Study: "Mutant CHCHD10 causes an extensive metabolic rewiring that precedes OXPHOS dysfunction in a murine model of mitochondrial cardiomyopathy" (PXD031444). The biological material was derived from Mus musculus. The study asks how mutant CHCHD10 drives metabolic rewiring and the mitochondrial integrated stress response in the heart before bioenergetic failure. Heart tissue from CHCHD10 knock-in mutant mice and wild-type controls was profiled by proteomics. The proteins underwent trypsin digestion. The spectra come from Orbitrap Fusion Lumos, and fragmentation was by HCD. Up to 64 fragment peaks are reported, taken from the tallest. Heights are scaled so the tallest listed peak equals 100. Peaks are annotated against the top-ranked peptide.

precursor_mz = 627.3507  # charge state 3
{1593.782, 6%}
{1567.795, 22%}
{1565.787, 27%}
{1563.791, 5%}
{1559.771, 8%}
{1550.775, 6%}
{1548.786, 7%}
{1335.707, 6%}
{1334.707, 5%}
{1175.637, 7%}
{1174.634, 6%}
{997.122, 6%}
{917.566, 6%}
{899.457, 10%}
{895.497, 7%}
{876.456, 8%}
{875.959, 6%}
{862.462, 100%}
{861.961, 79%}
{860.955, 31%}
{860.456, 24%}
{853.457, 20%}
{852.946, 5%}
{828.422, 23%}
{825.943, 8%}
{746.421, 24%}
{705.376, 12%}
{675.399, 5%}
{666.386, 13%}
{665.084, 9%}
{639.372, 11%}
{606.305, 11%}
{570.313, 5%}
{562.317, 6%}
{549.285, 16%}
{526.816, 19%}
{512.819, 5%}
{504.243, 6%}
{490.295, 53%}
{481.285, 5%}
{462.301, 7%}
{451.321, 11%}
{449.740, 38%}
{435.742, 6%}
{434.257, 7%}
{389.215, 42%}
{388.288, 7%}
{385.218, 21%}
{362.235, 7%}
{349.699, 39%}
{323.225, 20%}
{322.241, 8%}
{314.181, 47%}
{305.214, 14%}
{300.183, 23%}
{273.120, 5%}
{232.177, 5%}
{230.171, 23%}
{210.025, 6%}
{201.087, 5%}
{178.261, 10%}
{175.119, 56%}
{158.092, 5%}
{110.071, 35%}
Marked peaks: 158.092 -> y1-NH3 | 175.119 -> y1 | 273.120 -> y2-NH3 | 305.214 -> intact tag | 389.215 -> y3 | 434.257 -> b1 | 504.243 -> y4 | 526.816 -> b4²⁺ | 549.285 -> b2 | 639.372 -> b6²⁺ | 666.386 -> y9²⁺ | 746.421 -> b8²⁺ | 828.422 -> y7 | 899.457 -> y8
Proposed peptide: [TMTpro]-EDK[TMTpro]APQVDVDR (near certain, 99%)
Monoisotopic mass: 1879.0296 Da | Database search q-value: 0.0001 | Measured neutral mass: 1879.030 Da